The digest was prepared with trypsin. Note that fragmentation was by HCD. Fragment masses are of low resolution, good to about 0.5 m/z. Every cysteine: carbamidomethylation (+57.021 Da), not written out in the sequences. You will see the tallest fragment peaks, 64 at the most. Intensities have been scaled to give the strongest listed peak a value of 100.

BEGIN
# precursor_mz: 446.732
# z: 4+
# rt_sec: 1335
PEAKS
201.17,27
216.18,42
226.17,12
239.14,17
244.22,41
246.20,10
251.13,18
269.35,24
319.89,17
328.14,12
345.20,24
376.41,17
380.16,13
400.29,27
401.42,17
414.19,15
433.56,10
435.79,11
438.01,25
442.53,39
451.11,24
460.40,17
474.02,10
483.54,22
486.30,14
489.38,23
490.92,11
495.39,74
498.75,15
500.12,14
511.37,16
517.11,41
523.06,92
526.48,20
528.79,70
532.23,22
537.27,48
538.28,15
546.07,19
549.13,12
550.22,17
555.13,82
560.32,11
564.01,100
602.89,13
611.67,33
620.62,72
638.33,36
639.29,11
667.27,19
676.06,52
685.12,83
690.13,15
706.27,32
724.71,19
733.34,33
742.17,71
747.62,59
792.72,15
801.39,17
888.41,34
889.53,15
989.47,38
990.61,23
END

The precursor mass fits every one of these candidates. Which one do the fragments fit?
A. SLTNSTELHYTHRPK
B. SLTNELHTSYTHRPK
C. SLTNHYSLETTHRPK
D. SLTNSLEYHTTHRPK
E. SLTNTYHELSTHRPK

B
How many b and y ions does each candidate match? 16 for A, 20 for B, 15 for C, 13 for D and 14 for E.

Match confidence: high, 99%
Peak identities: {"201.17": "b2", "244.22": "y2", "269.35": "y4 2+", "319.89": "y5 2+", "400.29": "y3", "414.19": "y10 3+", "442.53": "parent-H2O 4+", "495.39": "y8 2+", "528.79": "y13 3+", "537.27": "y4", "538.28": "y4 isotope", "564.01": "y9 2+", "620.62": "y10 2+", "638.33": "y5", "639.29": "y5 isotope", "685.12": "y11 2+", "742.17": "y12 2+", "801.39": "y6", "888.41": "y7", "889.53": "y7 isotope", "989.47": "y8", "990.61": "y8 isotope"}